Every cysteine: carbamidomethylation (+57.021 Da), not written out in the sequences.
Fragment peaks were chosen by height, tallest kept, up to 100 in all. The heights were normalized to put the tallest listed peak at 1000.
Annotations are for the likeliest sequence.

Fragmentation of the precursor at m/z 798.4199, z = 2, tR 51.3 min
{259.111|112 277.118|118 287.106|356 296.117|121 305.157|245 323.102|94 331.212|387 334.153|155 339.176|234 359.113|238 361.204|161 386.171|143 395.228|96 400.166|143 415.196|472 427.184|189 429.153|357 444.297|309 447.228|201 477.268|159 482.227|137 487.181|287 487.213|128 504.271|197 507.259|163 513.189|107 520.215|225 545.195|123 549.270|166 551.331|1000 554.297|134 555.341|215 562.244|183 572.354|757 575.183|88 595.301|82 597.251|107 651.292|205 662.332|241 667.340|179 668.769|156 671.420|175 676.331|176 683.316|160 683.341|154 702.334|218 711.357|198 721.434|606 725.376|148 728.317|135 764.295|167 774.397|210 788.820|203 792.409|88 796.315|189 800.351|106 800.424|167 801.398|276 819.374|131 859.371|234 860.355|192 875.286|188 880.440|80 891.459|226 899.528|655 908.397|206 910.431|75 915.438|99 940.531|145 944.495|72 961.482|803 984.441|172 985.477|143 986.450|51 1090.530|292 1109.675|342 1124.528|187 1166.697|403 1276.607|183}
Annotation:
331.212  y(3) +GVR
444.297  y(4) +I
572.354  y(5) +Q
671.420  y(6) +V
899.528  y(8) +DL
1109.675  y(10) +PL
555.341  y(10)²⁺
1166.697  y(11) +G
487.181  b(5)
908.397  b(9)-NH3
Putative peptide: DENAGPLDLVQIGVR
Assignment confidence: 0.99
Calculated mass: 1594.8315 Da
Precursor mass error: -3.9 ppm
Order taken from the database: D1-A4, P6-L7, D8-L9, G13-R15

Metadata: Species sampled: Arabidopsis thaliana. Recorded for this sample: extract: IgG bead affinity purification, in-gel tryptic digest. Proteins were subjected to digestion with trypsin. For these measurements the instrument was maXis.